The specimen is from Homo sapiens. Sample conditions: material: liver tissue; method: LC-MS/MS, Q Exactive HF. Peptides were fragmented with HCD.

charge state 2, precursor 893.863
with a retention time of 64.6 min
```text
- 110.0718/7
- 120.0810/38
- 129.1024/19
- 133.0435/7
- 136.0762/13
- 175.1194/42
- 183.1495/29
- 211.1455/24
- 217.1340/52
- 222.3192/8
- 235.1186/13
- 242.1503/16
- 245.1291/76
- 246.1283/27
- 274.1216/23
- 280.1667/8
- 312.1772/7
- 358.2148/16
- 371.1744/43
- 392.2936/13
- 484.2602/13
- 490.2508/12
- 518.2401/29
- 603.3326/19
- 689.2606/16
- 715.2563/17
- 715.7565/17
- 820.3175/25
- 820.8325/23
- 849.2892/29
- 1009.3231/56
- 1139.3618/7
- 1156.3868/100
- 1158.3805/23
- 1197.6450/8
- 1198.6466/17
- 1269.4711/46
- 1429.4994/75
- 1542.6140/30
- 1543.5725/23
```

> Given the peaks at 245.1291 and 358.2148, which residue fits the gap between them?
The interval measures 113.0857 and matches leucine or isoleucine (L/I), residue mass 113.0841.

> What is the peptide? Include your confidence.
FPIC[Carbamidomethyl]IFC[Carbamidomethyl]C[Carbamidomethyl]GC[Carbamidomethyl]C[Carbamidomethyl]HR (very strong, 99%)

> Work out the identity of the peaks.
110.0718 (Imm-H), 120.0810 (Imm-F), 133.0435 (Imm-C(cam)), 175.1194 (y1+), 183.1495 (int(PI-CO)), 211.1455 (int(PI)), 217.1340 (a2+), 245.1291 (b2+), 246.1283 (int(IC[Carbamidomethyl]-CO)), 274.1216 (int(IC[Carbamidomethyl])), 312.1772 (y2+), 358.2148 (b3+), 371.1744 (int(PIC[Carbamidomethyl])), 484.2602 (int(PIC[Carbamidomethyl]I)), 490.2508 (a4+), 518.2401 (b4+), 689.2606 (y5+), 715.2563 (y10++), 715.7565 (y10++ isotope), 820.3175 (y12++), 849.2892 (y6+), 1009.3231 (y7+), 1139.3618 (y8-NH3+), 1156.3868 (y8+), 1269.4711 (y9+), 1429.4994 (y10+)

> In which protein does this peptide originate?
Hepcidin (HAMP, P81172), residues 63 to 75.